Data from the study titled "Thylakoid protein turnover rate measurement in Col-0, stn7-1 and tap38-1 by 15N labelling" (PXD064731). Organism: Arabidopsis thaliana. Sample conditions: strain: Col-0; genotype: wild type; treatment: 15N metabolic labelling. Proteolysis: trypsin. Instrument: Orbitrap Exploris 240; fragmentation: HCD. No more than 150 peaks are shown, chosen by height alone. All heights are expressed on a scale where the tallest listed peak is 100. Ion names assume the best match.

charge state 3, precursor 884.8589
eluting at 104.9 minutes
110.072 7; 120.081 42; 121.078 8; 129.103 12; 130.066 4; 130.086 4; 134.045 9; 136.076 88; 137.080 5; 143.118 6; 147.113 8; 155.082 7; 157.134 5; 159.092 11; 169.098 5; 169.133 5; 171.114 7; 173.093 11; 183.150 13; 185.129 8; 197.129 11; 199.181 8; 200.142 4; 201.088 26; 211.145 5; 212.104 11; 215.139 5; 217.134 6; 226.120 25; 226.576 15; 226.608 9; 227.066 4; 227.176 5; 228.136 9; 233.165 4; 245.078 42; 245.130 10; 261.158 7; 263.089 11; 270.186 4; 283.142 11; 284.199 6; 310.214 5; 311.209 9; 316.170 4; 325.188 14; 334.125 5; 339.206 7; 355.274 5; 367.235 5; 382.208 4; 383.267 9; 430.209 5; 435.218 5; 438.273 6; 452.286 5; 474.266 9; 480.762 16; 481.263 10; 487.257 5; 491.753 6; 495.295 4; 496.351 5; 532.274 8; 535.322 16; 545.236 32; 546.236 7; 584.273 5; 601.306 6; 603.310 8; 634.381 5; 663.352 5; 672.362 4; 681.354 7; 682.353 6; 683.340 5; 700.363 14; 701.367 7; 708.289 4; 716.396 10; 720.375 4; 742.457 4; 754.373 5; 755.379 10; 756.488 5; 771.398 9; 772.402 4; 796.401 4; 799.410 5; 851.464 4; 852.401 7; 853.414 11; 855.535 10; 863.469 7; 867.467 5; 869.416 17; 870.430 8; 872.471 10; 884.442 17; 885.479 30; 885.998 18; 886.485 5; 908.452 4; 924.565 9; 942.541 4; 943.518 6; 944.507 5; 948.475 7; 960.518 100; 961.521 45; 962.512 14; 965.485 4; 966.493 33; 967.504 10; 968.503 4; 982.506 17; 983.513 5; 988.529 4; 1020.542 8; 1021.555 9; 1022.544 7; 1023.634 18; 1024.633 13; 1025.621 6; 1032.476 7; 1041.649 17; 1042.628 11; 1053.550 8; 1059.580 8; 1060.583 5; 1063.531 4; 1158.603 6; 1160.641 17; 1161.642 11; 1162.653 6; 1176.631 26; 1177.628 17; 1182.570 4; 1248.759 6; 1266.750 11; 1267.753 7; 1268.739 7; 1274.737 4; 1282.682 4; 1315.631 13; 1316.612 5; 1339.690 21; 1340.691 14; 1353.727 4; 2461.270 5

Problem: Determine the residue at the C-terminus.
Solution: Lysine, symbol K.

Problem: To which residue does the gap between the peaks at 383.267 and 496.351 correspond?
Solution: The two peaks differ by 113.084; this matches leucine or isoleucine (L/I), residue mass 113.084.

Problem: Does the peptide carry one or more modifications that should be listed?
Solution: Yes, the peptide has oxidation on M7.

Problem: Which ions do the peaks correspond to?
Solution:
| m/z | ion |
|---|---|
| 147.113 | y1 |
| 261.158 | y2 |
| 474.266 | y4 |
| 603.310 | y5 |
| 716.396 | y6 |
| 863.469 | y7 |
| 960.518 | y8 |
| 480.762 | y8++ |
| 1059.580 | y9 |
| 1160.641 | y10 |
| 1022.544 | y19++ |
| 227.176 | b2 |
| 284.199 | b3 |
| 383.267 | b4 |
| 496.351 | b5 |
| 855.535 | b8 |
| 1041.649 | b10 |
| 1266.750 | b13 |
| 129.103 | y1-H2O |
| 130.086 | y1-NH3 |
| 924.565 | b9-H2O |
| 1023.634 | b10-H2O |
| 1248.759 | b13-H2O |
| 199.181 | a2 |
| 355.274 | a4 |
| 226.120 | int. PAG |
| 325.188 | int. VPAG |
| 339.206 | int. PAGL |
| 452.286 | int. PAGLL |
| 487.257 | int. PFLE |
| 120.081 | F immonium |
| 481.263 | y8++ M+1 |
| 961.521 | y8 M+1 |
| 1024.633 | b10-H2O M+1 |
| 1060.583 | y9 M+1 |
| 1161.642 | y10 M+1 |
| 1162.653 | y10 M+2 |
| 1267.753 | b13 M+1 |

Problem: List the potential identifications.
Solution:
* LLGVLLM(ox)VSVPAGLLTVPFLENVNK: near certain

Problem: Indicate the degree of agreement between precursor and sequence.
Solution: The calculated m/z equals 884.8518; accordingly, the error equals +8.0 ppm.

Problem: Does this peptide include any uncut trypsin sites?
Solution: No.

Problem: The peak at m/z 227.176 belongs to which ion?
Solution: Peak at m/z 227.176, assigned b2: the first 2 residues (LL), charge 1+.

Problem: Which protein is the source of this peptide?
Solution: Cytochrome b6-f complex subunit 4 (petD, P56774), residues 95 to 119.